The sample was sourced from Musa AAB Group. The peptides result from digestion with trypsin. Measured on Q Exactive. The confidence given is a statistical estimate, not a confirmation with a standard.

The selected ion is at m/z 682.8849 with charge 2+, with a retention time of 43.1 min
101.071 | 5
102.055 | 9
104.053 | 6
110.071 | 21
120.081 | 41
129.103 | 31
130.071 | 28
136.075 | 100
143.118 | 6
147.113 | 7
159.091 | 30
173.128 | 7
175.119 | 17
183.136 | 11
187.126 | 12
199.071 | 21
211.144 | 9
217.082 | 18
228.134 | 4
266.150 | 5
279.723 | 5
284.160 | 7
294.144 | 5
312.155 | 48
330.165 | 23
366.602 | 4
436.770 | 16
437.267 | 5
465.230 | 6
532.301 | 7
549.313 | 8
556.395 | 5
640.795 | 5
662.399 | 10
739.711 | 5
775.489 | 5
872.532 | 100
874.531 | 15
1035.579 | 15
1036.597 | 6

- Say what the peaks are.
  175.119 = y1, 549.313 = y4, 662.399 = y5, 775.489 = y6, 872.532 = y7, 436.770 = y7 2+, 217.082 = b2, 330.165 = b3, 199.071 = b2-H2O, 312.155 = b3-H2O, 102.055 = a1, 211.144 = int. PL, 228.134 = int. LN, 120.081 = imm F, 136.075 = imm Y

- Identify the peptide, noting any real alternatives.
  ESLYPLLNFLR (99%)

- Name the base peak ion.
  m/z 872.532 corresponds to y7, i.e. the last 7 residues (PLLNFLR), charge 1+.

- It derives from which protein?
  Sucrose synthase (GSMUA_204730.1, A0A804I7E6, Musa acuminata), residues 175 to 185; the same sequence is also encoded elsewhere (other genes: 2).

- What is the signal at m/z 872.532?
  Identity of m/z 872.532: y7 - the last 7 residues (PLLNFLR), charge 1+.

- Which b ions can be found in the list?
  b2 and b3.